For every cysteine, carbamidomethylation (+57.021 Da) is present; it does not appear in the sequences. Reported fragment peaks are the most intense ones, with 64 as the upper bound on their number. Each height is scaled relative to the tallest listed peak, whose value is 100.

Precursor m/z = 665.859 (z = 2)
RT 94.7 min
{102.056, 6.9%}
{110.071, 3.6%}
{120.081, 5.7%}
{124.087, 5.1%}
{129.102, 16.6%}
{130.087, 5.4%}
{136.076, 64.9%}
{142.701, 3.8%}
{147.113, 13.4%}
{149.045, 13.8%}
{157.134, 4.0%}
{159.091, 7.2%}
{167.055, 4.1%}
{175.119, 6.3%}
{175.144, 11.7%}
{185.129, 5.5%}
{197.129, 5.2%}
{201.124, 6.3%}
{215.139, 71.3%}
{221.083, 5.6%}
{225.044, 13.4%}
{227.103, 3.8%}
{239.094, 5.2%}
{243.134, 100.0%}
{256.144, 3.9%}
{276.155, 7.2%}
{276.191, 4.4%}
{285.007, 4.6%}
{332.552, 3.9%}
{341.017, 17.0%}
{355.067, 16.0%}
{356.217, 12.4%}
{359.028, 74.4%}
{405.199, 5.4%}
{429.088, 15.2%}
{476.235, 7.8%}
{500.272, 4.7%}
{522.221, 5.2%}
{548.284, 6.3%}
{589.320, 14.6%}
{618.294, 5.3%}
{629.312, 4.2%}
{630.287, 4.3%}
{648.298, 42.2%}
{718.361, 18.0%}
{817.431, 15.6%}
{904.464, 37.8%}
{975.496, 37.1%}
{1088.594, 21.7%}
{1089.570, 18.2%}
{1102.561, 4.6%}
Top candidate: LELASVELAEEK
Reliability: 99%
Lower-ranked matches: none
Measured neutral mass: 1329.703 Da
Stretches of unproven order: L1-E2
Annotation: 243.134 (b2+) | 215.139 (a2+) | 904.464 (y8+) | 975.496 (y9+) | 1088.594 (y10+) | 718.361 (y6+) | 129.102 (y1-H2O+) | 817.431 (y7+) | 589.320 (y5+) | 147.113 (y1+) | 356.217 (b3+) | 476.235 (y4+) | 276.155 (y2+) | 102.056 (imm. E) | 185.129 (LA internal) | 130.087 (y1-NH3+) | 405.199 (y3+) | 157.134 (LA-CO internal)

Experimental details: The protease here was trypsin. Spectra were acquired by HCD fragmentation; the instrument was Q Exactive HF.